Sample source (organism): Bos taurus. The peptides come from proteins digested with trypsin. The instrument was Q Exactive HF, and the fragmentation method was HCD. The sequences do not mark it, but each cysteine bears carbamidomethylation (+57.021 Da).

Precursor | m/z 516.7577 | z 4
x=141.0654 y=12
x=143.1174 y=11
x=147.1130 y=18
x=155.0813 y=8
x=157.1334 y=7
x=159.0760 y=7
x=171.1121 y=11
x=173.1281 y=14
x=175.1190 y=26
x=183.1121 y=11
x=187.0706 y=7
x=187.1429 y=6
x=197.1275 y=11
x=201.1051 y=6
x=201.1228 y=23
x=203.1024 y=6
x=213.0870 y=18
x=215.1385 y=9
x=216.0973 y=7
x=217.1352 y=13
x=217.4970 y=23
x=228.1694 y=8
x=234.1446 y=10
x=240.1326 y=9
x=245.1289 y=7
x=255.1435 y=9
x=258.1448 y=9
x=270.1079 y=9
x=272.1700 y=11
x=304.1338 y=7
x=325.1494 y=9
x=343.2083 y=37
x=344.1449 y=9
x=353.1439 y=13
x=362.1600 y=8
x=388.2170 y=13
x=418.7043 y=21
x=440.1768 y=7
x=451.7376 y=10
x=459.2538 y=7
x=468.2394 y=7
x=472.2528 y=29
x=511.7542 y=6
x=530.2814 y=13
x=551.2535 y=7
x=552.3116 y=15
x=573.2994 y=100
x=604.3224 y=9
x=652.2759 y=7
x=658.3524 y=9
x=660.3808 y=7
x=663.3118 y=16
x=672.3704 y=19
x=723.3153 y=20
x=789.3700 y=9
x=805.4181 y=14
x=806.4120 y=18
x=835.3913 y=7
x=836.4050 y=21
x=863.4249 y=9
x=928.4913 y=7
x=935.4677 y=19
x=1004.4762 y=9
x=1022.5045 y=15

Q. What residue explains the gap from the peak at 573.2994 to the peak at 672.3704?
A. Gap: 99.0710 | Match: valine (V) | Residue mass: 99.0684

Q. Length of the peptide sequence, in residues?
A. 20 residues long.

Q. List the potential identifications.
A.
* HRDGGEALVSPDGTVTEAPR	confident

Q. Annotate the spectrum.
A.
175.1190: y1
272.1700: y2
343.2083: y3
472.2528: y4
573.2994: y5
672.3704: y6
652.2759: b6
723.3153: b7
362.1600: b7 2+
836.4050: b8
418.7043: b8 2+
935.4677: b9
468.2394: b9 2+
1022.5045: b10
511.7542: b10 2+
255.1435: y2-NH3
1004.4762: b10-H2O
141.0654: int GT-H2O
159.0760: int GT
173.1281: int TV-CO
183.1121: int TV-H2O
187.0706: int GE
201.1228: int TV
213.0870: int PD
240.1326: int GTV-H2O
258.1448: int GTV
270.1079: int PDG

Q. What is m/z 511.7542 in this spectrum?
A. Peak at m/z 511.7542, assigned b10 2+: the first 10 residues (HRDGGEALVS), charge 2+.